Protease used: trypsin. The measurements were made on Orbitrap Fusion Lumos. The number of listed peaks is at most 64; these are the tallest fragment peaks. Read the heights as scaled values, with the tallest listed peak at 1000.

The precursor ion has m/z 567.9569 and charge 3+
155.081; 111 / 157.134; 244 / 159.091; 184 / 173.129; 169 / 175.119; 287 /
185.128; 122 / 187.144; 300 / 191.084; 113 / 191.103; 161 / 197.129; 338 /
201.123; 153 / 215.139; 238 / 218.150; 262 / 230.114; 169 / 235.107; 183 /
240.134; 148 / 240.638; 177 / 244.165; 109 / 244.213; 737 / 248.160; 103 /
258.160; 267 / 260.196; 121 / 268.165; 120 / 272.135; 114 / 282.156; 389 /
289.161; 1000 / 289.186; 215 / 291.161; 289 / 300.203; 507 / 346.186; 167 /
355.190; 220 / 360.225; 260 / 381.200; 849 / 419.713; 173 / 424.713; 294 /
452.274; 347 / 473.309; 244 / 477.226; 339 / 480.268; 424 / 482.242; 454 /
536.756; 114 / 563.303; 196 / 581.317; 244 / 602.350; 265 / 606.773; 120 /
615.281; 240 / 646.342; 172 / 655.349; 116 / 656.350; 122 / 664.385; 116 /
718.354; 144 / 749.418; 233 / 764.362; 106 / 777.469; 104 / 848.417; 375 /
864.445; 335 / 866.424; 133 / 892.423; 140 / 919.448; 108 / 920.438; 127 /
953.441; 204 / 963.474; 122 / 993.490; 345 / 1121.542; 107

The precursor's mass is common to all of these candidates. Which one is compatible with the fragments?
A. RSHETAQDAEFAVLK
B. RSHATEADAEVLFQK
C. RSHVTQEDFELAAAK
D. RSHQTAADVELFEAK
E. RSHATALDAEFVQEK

Option C. Number of matched b and y ions: 4 for A, 3 for B, 20 for C, 3 for D and 2 for E.

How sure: firm
Peak labels:
| m/z | ion |
|---|---|
| 381.200 | b_3 |
| 480.268 | b_4 |
| 282.156 | b_5-H2O²⁺ |
| 452.274 | a_4 |
| 993.490 | y_9 |
| 477.226 | b_8²⁺ |
| 864.445 | y_8 |
| 291.161 | b_5²⁺ |
| 602.350 | y_6 |
| 218.150 | y_2 |
| 360.225 | y_4 |
| 473.309 | y_5 |
| 581.317 | b_5 |
| 157.134 | internal LA-CO |
| 615.281 | b_10²⁺ |
| 749.418 | y_7 |
| 355.190 | b_6²⁺ |
| 289.186 | y_3 |
| 953.441 | b_8 |
| 563.303 | b_5-H2O |
| 240.638 | b_4²⁺ |
| 419.713 | b_7²⁺ |
| 230.114 | internal TQ |
| 346.186 | b_6-H2O²⁺ |
| 191.103 | b_3²⁺ |
| 201.123 | y_2-NH3 |
| 185.128 | internal LA |
| 606.773 | b_10-NH3²⁺ |
| 1121.542 | y_10 |